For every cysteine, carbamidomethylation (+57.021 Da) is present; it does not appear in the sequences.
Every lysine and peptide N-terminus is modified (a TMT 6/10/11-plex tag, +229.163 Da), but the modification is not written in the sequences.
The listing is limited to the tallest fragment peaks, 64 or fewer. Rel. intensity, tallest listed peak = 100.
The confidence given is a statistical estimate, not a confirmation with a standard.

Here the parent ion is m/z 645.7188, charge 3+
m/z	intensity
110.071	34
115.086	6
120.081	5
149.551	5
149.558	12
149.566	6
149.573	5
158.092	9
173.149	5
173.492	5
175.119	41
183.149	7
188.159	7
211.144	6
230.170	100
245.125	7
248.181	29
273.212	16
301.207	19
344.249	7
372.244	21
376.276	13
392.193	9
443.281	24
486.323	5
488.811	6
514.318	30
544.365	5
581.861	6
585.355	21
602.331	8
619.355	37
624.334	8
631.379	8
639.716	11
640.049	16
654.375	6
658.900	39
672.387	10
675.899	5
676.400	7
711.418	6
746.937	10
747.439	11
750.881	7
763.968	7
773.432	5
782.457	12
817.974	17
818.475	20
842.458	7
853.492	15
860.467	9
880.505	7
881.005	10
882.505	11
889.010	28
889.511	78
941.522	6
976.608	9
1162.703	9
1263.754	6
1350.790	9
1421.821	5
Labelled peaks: 175.119 (y1 +R), 619.355 (y5), 976.608 (y6 +K), 488.811 (y6^2), 1162.703 (y8 +SV), 581.861 (y8^2), 1263.754 (y9 +T), 1350.790 (y10 +S), 675.899 (y10^2), 1421.821 (y11 +A), 711.418 (y11^2), 746.937 (y12^2 +A), 782.457 (y13^2 +A), 817.974 (y14^2 +A), 301.207 (b1 +A), 372.244 (b2 +A), 443.281 (b3 +A), 514.318 (b4 +A), 585.355 (b5 +A), 672.387 (b6 +S), 773.432 (b7 +T), 860.467 (b8 +S), 658.900 (b10^2 +VK), 763.968 (b12^2 +PI), 158.092 (y1-NH3), 245.125 (y2-NH3), 392.193 (y3-NH3), 602.331 (y5-NH3), 654.375 (b6-H2O), 842.458 (b8-H2O), 941.522 (b9-H2O), 273.212 (a1), 344.249 (a2), 486.323 (a4), 639.716 (precursor-H2O^3), 640.049 (precursor-NH3^3), 183.149 (PI-CO internal), 211.144 (PI internal), 544.365 (SVK internal), 120.081 (immonium F), 230.170 (tag ion), 676.400 (y10^2 iso1), 747.439 (y12^2 iso1), 818.475 (y14^2 iso1)
Peptide: AAAAASTSVKPIFSR
Confidence: 99%
Intensity explained: 68%
Backbone bonds with an ion: 12 of 14
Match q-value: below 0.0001
Stretches of unproven order: P11-I12, F13-S14

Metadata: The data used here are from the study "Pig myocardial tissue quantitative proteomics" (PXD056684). This one is from Sus scrofa domesticus. Recorded for this sample: strain: Large White; material: myocardial tissue. The peptides come from proteins digested with trypsin. Data were collected with HCD fragmentation on Orbitrap Fusion.